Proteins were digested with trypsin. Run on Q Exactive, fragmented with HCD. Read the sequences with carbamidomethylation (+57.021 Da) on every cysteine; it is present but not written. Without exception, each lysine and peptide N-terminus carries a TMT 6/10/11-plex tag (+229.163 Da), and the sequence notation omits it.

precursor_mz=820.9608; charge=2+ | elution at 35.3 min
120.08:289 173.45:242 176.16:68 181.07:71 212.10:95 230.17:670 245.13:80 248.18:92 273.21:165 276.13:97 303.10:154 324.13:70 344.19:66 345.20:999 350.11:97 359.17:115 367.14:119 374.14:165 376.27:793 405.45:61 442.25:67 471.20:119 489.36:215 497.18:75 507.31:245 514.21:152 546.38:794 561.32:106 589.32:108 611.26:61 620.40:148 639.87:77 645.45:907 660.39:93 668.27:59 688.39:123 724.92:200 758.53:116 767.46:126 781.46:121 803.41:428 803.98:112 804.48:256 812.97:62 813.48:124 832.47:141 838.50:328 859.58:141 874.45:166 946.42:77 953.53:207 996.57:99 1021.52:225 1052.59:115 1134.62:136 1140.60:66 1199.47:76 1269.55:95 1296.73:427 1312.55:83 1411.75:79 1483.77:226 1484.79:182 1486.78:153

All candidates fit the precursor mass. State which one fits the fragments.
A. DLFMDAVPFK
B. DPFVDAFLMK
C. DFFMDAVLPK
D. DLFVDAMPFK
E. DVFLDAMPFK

Answer: B (DPFVDAFLMK). Number of matched b and y ions: 5 for A, 15 for B, 3 for C, 5 for D and 5 for E.

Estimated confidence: very high, 99%
Peak annotations: 376.27 y1, 507.31 y2, 620.40 y3, 767.46 y4, 838.50 y5, 953.53 y6, 1052.59 y7, 1296.73 y9, 345.20 b1, 442.25 b2, 589.32 b3, 688.39 b4, 803.41 b5, 874.45 b6, 1021.52 b7, 561.32 a3, 660.39 a4, 245.13 int. PF, 344.19 int. PFV, 120.08 F immonium, 230.17 cleaved tag